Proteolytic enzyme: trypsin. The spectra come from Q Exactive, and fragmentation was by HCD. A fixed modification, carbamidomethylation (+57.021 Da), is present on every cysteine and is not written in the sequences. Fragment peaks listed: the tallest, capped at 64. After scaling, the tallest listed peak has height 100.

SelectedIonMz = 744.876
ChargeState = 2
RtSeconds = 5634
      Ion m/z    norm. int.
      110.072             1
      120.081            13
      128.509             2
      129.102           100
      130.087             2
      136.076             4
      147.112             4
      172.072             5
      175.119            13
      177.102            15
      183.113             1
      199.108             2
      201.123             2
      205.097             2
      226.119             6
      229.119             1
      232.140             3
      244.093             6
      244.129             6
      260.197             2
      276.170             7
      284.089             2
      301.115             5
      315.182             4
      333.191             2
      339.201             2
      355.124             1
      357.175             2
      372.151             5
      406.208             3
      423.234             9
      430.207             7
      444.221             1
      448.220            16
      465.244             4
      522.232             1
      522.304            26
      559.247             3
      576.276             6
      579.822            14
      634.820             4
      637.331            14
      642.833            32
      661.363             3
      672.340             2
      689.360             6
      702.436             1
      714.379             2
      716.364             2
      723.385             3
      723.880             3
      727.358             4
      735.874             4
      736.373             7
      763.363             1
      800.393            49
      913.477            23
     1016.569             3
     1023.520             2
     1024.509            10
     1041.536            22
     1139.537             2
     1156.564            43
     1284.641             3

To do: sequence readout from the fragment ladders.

The precursor ion at m/z 744.876 carries charge 2+, so its neutral mass is 1487.737 Da.

Reading from the C-terminal end, the y series starts at water plus a proton (19.018):
y1 175.119: +156.101 = R
y2 276.170: +101.051 = T
y3 423.234: +147.064 = F
y4 522.304: +99.070 = V
y5 637.331: +115.027 = D
y6 800.393: +163.062 = Y
y7 913.477: +113.084 = L/I
y8 1041.536: +128.059 = Q
y9 1156.564: +115.028 = D
What is left from the last y ion to MH+: 332.18 = a stretch that the mass alone does not identify

b ladder as read from the N-terminus, with a proton (1.007) as the base:
b2 205.097: +204.090 = a gap that fits F + G (order open)
b3 333.191: +128.094 = K
b4 448.220: +115.029 = D
b5 576.276: +128.056 = Q
b6 689.360: +113.084 = L/I

That gives <gap 204.090>KDQLYDVFTR; these steps do not settle the rest. Each L may be isoleucine.

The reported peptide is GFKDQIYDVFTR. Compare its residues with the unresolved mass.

204.090 Da is GF, whose residues add up to 204.090.
Its calculated mass is 1487.741 Da, and the precursor gives 1487.737.

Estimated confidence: 99%
Identified fragments: 120.08: immonium F, 136.08: immonium Y, 175.12: y(1), 177.10: a(2), 205.10: b(2), 244.09: int DQ, 244.13: int KD, 276.17: y(2), 315.18: b(3)-H2O, 333.19: b(3), 357.18: int DQI, 406.21: y(3)-NH3, 423.23: y(3), 430.21: b(4)-H2O, 448.22: b(4), 522.30: y(4), 559.25: b(5)-NH3, 576.28: b(5), 637.33: y(5), 642.83: y(10)++, 661.36: a(6), 672.34: b(6)-NH3, 689.36: b(6), 716.36: y(11)++, 735.87: parent-H2O++, 736.37: parent-NH3++, 800.39: y(6), 913.48: y(7), 1023.52: y(8)-H2O, 1024.51: y(8)-NH3, 1041.54: y(8), 1139.54: y(9)-NH3, 1156.56: y(9)